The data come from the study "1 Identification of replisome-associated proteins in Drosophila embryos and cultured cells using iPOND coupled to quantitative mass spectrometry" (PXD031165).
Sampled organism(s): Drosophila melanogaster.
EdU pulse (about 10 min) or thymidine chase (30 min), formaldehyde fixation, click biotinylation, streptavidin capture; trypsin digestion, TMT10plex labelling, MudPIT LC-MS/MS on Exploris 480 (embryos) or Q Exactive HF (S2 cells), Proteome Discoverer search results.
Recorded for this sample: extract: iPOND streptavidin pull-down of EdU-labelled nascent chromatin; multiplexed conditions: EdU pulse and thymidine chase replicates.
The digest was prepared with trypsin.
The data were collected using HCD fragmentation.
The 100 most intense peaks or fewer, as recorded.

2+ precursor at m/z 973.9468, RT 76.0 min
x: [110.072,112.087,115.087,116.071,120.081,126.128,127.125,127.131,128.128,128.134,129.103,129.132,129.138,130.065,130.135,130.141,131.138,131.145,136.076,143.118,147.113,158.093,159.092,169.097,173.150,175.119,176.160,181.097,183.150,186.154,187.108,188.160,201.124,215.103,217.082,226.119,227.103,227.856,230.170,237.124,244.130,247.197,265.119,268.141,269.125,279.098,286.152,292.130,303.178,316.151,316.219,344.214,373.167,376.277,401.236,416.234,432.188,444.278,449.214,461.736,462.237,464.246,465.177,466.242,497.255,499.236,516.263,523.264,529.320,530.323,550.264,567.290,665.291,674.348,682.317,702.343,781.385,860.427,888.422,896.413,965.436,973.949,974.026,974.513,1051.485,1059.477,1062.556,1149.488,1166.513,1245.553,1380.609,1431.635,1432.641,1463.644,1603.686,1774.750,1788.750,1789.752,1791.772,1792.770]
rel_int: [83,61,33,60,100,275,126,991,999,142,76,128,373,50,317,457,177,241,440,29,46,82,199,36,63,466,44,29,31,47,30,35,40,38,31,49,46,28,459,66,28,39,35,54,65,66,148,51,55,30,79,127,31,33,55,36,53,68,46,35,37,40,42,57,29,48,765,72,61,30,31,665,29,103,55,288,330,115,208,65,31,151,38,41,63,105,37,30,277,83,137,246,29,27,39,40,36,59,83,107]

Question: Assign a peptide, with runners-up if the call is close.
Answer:
* [TMT6plex]-NGDWWYDVDTYQR	99%

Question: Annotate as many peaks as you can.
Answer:
- y1, 175.119
- y2, 303.178
- y3, 466.242
- y4, 567.290
- y5, 682.317
- y6, 781.385
- y7, 896.413
- y8, 1059.477
- y9, 1245.553
- y10, 1431.635
- y12, 1603.686
- b1, 344.214
- b2, 401.236
- b3, 516.263
- b4, 702.343
- b5, 888.422
- b6, 1051.485
- b7, 1166.513
- b9, 1380.609
- y1-NH3, 158.093
- y2-NH3, 286.152
- y3-NH3, 449.214
- y4-NH3, 550.264
- y5-NH3, 665.291
- b3-NH3, 499.236
- b7-NH3, 1149.488
- b10-H2O, 1463.644
- a1, 316.219
- a4, 674.348
- a5, 860.427
- parent-NH3^2+, 965.436
- parent^2+, 973.949
- int(DV-CO), 187.108
- int(DV), 215.103
- int(DT), 217.082
- int(TY-CO), 237.124
- int(TY), 265.119
- int(YD), 279.098
- int(YQ), 292.130
- int(VDT), 316.151
- int(WW), 373.167
- int(WYD), 465.177
- R-NH3 immonium, 112.087
- Y immonium, 136.076
- W immonium, 159.092
- intact tag, 230.170
- tag reporter, 126.128
- tag reporter, 127.125
- tag reporter, 127.131
- tag reporter, 128.128
- tag reporter, 128.134
- tag reporter, 129.132
- tag reporter, 129.138
- tag reporter, 130.135
- tag reporter, 130.141
- tag reporter, 131.138
- tag reporter, 131.145
- y10 isotope, 1432.641